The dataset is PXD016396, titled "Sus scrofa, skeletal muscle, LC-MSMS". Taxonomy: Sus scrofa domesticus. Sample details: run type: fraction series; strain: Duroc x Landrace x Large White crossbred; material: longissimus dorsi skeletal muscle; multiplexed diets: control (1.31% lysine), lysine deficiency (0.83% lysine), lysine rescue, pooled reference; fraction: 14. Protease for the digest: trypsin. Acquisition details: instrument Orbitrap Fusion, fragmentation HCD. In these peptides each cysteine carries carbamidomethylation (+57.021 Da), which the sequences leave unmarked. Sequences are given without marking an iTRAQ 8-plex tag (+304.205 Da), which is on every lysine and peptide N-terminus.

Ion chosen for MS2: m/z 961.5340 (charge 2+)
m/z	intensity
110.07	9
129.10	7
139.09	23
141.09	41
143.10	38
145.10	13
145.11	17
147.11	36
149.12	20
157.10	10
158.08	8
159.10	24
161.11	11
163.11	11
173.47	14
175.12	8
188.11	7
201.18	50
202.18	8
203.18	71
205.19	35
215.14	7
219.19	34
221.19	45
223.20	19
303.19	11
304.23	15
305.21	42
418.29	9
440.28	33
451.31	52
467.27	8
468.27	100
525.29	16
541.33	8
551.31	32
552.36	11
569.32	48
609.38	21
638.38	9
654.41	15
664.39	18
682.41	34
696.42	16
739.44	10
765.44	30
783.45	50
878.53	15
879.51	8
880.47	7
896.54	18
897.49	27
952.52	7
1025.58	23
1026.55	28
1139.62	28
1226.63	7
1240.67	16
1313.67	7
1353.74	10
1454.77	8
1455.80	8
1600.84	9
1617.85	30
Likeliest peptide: YTLTLENSSGTK (99%)
Modified residues: only the fixed ones | Elemental formula: C70[13C]14H140N20[15N]2O28 | Theoretical neutral mass: 1921.0618 Da | Precursor mass error: -4.3 ppm | Backbone bonds with an ion: 11 of 11 | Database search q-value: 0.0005 | Observed mass: 1921.053 Da | Residues the ladder does not order: none
Interpreted peaks: 451.31 [y(1)] | 552.36 [y(2)] | 609.38 [y(3)] | 696.42 [y(4)] | 897.49 [y(6)] | 1026.55 [y(7)] | 1240.67 [y(9)] | 1353.74 [y(10)] | 1454.77 [y(11)] | 468.27 [b(1)] | 569.32 [b(2)] | 682.41 [b(3)] | 783.45 [b(4)] | 896.54 [b(5)] | 1025.58 [b(6)] | 1139.62 [b(7)] | 1226.63 [b(8)] | 1313.67 [b(9)] | 880.47 [y(6)-NH3] | 551.31 [b(2)-H2O] | 664.39 [b(3)-H2O] | 765.44 [b(4)-H2O] | 878.53 [b(5)-H2O] | 440.28 [a(1)] | 541.33 [a(2)] | 654.41 [a(3)] | 952.52 [precursor-H2O(2+)] | 215.14 [int TL]